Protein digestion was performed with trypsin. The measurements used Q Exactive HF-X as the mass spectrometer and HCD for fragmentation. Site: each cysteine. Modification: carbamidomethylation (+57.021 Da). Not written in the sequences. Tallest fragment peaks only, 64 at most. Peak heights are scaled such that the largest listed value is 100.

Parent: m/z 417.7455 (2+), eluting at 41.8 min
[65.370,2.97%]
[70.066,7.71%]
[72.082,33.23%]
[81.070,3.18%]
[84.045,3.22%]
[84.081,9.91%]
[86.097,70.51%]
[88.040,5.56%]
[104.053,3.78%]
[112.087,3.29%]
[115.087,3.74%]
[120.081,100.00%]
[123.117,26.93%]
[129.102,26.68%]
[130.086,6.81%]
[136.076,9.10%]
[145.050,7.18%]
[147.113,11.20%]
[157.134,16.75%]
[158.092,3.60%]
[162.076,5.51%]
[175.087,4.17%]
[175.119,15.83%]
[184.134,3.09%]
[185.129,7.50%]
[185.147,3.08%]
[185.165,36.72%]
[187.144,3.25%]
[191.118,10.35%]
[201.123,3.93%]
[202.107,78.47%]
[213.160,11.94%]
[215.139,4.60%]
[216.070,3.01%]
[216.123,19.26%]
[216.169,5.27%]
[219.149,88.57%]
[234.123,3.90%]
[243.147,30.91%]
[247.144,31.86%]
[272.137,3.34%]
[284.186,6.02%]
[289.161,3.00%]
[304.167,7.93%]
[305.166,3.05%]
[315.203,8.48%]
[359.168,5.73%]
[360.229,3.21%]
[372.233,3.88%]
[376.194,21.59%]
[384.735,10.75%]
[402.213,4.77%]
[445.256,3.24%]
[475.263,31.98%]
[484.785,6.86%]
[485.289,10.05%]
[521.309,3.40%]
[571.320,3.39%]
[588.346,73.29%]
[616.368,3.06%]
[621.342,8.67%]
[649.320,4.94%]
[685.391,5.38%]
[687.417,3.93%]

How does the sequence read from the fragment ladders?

The 2+ precursor at m/z 417.7455 corresponds to a neutral mass of 833.476 Da.

The y series is read from the C-terminus and starts from water plus a proton (19.018):
y1 175.119: +156.101 = R
y2 289.161: +114.042 = N
y3 376.194: +87.033 = S
y4 475.263: +99.069 = V
y5 588.346: +113.083 = L/I
y6 687.417: +99.071 = V
From the last y ion to the intact peptide (MH+): 147.07 = F

b-ion ladder, read starting at the N-terminus, from a single proton (1.007):
b2 247.144: +246.137 = a gap that may be F + V (this step gives no order)
b3 360.229: +113.085 = L/I

FVLVSNR is the matched peptide, and its calculated mass is 833.476 Da. Note that the steps do not separate L from I.

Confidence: high, 99%
Labelled peaks:
72.08	imm(V)
86.10	imm(L/I)
112.09	imm(R-NH3)
120.08	imm(F)
158.09	y1-NH3
175.12	y1
185.17	internal VL-CO
213.16	internal VL
219.15	a2
247.14	b2
272.14	y2-NH3
289.16	y2
359.17	y3-NH3
360.23	b3
376.19	y3
475.26	y4
571.32	y5-NH3
588.35	y5
687.42	y6